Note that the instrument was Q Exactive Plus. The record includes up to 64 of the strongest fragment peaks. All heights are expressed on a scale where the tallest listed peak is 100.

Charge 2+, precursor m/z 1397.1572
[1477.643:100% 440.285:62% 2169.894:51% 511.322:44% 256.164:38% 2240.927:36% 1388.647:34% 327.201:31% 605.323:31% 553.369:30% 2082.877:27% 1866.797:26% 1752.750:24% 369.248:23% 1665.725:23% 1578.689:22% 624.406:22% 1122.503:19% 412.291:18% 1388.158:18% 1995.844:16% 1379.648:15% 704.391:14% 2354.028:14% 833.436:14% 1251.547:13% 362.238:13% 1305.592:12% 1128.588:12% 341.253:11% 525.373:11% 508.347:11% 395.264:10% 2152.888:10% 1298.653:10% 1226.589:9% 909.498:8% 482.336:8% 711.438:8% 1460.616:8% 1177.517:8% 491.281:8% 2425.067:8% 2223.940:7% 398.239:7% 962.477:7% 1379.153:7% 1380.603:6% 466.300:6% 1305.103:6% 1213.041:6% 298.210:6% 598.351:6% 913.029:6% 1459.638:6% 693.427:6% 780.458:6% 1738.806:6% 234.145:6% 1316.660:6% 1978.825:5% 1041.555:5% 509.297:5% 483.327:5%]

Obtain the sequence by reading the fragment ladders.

For the precursor at m/z 1397.1572 in charge state 2+, the neutral mass is 2792.300 Da.

Starting from water plus a proton (19.018), the y series reads from the C-terminus:
y2 234.145: +215.127 = a gap (could be K + S, in either order)
y3 362.238: +128.093 = K
y4 491.281: +129.043 = E
y5 605.323: +114.042 = N
y6 704.391: +99.068 = V
y7 833.436: +129.045 = E
y8 962.477: +129.041 = E
y9 1122.503: +160.026 = C(+57.02)
y10 1251.547: +129.044 = E
y11 1380.603: +129.056 = E
y12 1477.643: +97.040 = P
y13 1578.689: +101.046 = T
y14 1665.725: +87.036 = S
y15 1752.750: +87.025 = S
y16 1866.797: +114.047 = N
y17 1995.844: +129.047 = E
y18 2082.877: +87.033 = S
y19 2169.894: +87.017 = S
y20 2240.927: +71.033 = A
y21 2354.028: +113.101 = L/I
y22 2425.067: +71.039 = A
Spacing between the final y ion and MH+: 368.24 = a gap of unknown composition

Beginning at a proton (1.007), read the b ions from the N-terminus:
b 256.164: +255.157 = a gap (could be R + V, in either order)
b 369.248: +113.084 = L/I
b 440.285: +71.037 = A
b 553.369: +113.084 = L/I
b 624.406: +71.037 = A
b 711.438: +87.032 = S
b 1041.555: +330.117 = a gap of unknown composition
b 1128.588: +87.033 = S
b 1316.660: +188.072 = a gap (could be G + M, or S + T, in either order)

Result: {255.157}LALASSENSSTPEEC[Carbamidomethyl]EEVNEK{215.127}, incomplete where a mass is shown. L stands for leucine or isoleucine, which have the same mass.

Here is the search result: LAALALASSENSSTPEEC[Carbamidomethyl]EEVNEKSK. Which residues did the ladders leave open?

The gap of 255.157 is LAA, calculated 255.158.
The gap of 215.127 is SK, calculated 215.127.
Its calculated mass is 2792.302 Da, and the precursor gives 2792.300.

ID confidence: almost certain, 99%
Fragment annotation:
1477.643 → y(12)
440.285 → b(5)
2169.894 → y(19)
256.164 → b(3)
2240.927 → y(20)
1388.647 → precursor-NH3(2+)
327.201 → int(AALA)
605.323 → y(5)
553.369 → b(6)
2082.877 → y(18)
1866.797 → y(16)
1752.750 → y(15)
369.248 → b(4)
1665.725 → y(14)
1578.689 → y(13)
624.406 → b(7)
1122.503 → y(9)
412.291 → a(5)
1388.158 → precursor-H2O(2+)
1995.844 → y(17)
704.391 → y(6)
2354.028 → y(21)
833.436 → y(7)
1251.547 → y(10)
362.238 → y(3)
1305.592 → y(24)(2+) M+1
1128.588 → b(12)
341.253 → a(4)
525.373 → a(6)
2152.888 → y(19)-NH3
1298.653 → b(14)-H2O
909.498 → b(10)-H2O
711.438 → b(8)
1460.616 → y(12)-NH3
1177.517 → y(21)(2+)
491.281 → y(4)
2425.067 → y(22)
962.477 → y(8)
1380.603 → y(11)
1305.103 → y(24)(2+)
1213.041 → y(22)(2+)
298.210 → int(LAL)
1459.638 → y(12)-H2O
693.427 → b(8)-H2O
780.458 → b(9)-H2O
234.145 → y(2)
1316.660 → b(14)
1978.825 → y(17)-NH3
1041.555 → b(11)